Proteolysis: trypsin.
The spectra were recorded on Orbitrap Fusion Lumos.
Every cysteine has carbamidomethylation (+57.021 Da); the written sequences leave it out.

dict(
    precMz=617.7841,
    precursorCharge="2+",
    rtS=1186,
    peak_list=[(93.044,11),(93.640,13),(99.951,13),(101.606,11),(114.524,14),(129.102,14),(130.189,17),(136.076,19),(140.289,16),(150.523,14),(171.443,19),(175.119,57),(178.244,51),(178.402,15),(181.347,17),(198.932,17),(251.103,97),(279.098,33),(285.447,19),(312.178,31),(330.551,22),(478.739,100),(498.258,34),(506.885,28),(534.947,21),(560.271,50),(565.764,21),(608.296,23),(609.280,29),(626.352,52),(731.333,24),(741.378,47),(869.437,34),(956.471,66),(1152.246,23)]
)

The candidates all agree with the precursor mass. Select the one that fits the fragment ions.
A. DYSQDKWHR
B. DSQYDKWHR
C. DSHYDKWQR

Answer: A, DYSQDKWHR.

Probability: 0.99
Identified fragments:
- imm(Y), 136.076
- y1, 175.119
- a2, 251.103
- b2, 279.098
- y2, 312.178
- y7^2, 478.739
- y3, 498.258
- y8^2, 560.271
- y4, 626.352
- y5, 741.378
- y6, 869.437
- y7, 956.471